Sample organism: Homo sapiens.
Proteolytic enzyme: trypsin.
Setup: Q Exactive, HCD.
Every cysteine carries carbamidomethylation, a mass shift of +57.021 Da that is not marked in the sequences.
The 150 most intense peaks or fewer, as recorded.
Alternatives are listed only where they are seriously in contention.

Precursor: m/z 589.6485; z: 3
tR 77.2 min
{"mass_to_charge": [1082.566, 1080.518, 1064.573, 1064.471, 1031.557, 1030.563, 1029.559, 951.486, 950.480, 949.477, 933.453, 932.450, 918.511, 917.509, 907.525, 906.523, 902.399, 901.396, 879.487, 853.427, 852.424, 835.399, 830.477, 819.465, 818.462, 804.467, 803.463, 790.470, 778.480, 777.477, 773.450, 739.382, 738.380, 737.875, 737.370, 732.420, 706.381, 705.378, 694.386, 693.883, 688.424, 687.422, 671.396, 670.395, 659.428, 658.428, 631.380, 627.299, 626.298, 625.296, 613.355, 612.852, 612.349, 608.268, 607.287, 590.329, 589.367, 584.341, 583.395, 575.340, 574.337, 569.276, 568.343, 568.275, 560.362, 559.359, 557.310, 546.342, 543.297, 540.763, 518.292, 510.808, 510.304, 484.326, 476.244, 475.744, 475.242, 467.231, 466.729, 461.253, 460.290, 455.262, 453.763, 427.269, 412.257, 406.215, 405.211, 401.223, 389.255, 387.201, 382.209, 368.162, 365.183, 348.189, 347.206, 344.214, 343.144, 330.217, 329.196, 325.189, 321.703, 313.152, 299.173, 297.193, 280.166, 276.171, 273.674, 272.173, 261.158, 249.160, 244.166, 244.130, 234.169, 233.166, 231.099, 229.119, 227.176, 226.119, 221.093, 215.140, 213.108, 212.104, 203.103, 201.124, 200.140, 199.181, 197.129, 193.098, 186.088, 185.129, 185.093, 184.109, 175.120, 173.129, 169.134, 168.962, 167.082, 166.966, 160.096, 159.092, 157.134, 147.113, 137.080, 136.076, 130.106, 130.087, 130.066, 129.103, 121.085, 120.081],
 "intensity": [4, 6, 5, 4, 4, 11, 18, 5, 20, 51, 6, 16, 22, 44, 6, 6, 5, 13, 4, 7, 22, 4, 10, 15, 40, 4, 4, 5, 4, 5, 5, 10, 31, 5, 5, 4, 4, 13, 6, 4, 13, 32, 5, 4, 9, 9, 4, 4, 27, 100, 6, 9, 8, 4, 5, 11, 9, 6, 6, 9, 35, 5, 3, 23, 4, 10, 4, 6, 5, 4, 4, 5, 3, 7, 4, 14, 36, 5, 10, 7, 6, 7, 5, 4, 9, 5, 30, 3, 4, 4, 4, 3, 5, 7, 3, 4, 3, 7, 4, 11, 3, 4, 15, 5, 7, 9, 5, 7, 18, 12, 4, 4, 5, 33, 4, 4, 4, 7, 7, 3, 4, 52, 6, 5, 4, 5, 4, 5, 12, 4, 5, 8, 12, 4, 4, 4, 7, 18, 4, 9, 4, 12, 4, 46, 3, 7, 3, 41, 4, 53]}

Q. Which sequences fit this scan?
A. FKGQILMPNIGYGSNK, secure

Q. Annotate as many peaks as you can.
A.
- 625.296: y6
- 120.081: F immonium
- 212.104: internal PN
- 949.477: y9
- 136.076: Y immonium
- 129.103: y1-18
- 818.462: b7
- 475.242: y9(2+)
- 574.337: b5
- 687.422: b6
- 738.380: y7
- 405.211: y4
- 626.298: y6 M+1
- 568.275: y5
- 852.424: y8
- 950.480: y9 M+1
- 1029.559: b9
- 261.158: y2
- 932.450: y9-17
- 819.465: b7 M+1
- 299.173: internal GQI
- 475.744: y9(2+) M+1
- 688.424: b6 M+1
- 186.088: internal GQ
- 147.113: y1
- 325.189: internal PNI
- 1030.563: b9 M+1
- 466.729: y9-17(2+)
- 739.382: y7 M+1
- 412.257: internal GQIL
- 575.340: b5 M+1
- 659.428: a6
- 276.171: b2
- 184.109: internal PN-28
- 130.087: y1-17
- 853.427: y8 M+1
- 221.093: internal GY
- 348.189: y3
- 461.253: b4
- 1080.518: y10
- 546.342: a5
- 933.453: y9-17 M+1
- 569.276: y5 M+1
- 467.231: y9-17(2+) M+1
- 406.215: y4 M+1
- 193.098: internal GY-28
- 951.486: y9 M+2
- 199.181: internal IL-28
- 607.287: y6-18
- 790.470: a7
- 313.152: y6(2+)
- 244.130: y2-17
- 835.399: y8-17
- 121.085: F immonium M+1
- 627.299: y6 M+2
- 476.244: y9(2+) M+2
- 540.763: y10(2+)
- 427.269: internal KGQI
- 670.395: b6-17
- 387.201: y4-18
- 382.209: internal PNIG
- 557.310: b5-17
- 213.108: internal PN M+1
- 344.214: b6(2+)
- 137.080: Y immonium M+1
- 608.268: y6-17
- 227.176: internal IL
- 343.144: internal MPN
- 401.223: b7-17(2+)
- 130.106: y1-18 M+1

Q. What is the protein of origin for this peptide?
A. Large ribosomal subunit protein eL32 (RPL32, P62910), residues 49 to 64.